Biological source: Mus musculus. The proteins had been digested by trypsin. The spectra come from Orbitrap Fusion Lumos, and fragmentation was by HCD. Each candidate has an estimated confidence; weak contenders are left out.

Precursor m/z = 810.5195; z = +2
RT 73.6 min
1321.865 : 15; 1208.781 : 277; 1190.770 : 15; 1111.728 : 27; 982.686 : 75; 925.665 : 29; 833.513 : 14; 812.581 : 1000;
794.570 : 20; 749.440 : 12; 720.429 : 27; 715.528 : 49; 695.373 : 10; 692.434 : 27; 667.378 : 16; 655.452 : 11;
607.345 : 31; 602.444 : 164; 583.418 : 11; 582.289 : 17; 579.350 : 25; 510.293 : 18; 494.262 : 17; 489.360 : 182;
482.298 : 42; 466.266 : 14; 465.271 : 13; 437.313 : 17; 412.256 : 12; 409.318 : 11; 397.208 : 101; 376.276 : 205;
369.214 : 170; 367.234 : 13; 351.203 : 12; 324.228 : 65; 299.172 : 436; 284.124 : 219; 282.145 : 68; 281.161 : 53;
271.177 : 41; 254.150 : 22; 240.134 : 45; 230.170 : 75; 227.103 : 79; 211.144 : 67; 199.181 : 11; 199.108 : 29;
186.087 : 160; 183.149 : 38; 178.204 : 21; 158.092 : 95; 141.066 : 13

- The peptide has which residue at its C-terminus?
  It is lysine (K).

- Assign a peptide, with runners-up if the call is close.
  - NALLPEGIPLLLK[+229.1629] (confidence 99%)

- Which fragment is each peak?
  a2 = 158.092; internal LP-28 = 183.149; b2 = 186.087; internal PE-28 = 199.108; internal LP = 211.144; internal PE = 227.103; tag ion = 230.170; a3 = 271.177; b3-18 = 281.161; b3-17 = 282.145; internal PEG = 284.124; b3 = 299.172; internal LLP = 324.228; y1 = 376.276; internal LPEG = 397.208; b4 = 412.256; internal IPLL = 437.313; y2 = 489.360; internal PEGIP = 494.262; y3 = 602.444; internal PEGIPL = 607.345; a7 = 667.378; b7 = 695.373; y4 = 715.528; y5 = 812.581; y6 = 925.665; y7 = 982.686; y8 = 1111.728; y9-18 = 1190.770; y9 = 1208.781; y10 = 1321.865

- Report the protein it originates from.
  Microsomal triglyceride transfer protein large subunit (Mttp, O08601), residues 479 to 491.

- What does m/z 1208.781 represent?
  m/z 1208.781 is labelled y9, which refers to the last 9 residues (PEGIPLLLK), charge 1+.

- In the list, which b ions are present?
  b2, b3, b4 and b7.